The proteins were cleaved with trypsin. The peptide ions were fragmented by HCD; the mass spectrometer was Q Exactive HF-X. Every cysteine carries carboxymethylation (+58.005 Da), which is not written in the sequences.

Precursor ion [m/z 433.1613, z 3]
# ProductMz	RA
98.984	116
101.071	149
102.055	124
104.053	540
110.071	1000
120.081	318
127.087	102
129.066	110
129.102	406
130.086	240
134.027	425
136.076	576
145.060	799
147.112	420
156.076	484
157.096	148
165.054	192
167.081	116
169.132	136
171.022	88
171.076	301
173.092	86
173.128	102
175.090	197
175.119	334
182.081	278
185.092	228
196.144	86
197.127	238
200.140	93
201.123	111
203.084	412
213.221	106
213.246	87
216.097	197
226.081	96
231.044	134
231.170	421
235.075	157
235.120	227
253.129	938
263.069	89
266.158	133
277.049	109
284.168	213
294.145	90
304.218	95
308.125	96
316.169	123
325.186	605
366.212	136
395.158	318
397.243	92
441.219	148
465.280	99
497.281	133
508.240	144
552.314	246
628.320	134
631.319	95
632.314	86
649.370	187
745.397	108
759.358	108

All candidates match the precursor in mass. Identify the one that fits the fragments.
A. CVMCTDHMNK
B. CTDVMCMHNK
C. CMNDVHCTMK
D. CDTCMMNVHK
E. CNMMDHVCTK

D: CDTCMMNVHK. b and y ion matches: 1 for A, 2 for B, 1 for C, 6 for D and 2 for E.

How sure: 0.99
Annotation: 104.053 -> immonium M; 110.071 -> immonium H; 129.102 -> y1-H2O; 130.086 -> y1-NH3; 134.027 -> a1; 147.112 -> y1; 266.158 -> y2-H2O; 277.049 -> b2; 284.168 -> y2; 366.212 -> y3-NH3; 497.281 -> y4; 628.320 -> y5; 759.358 -> y6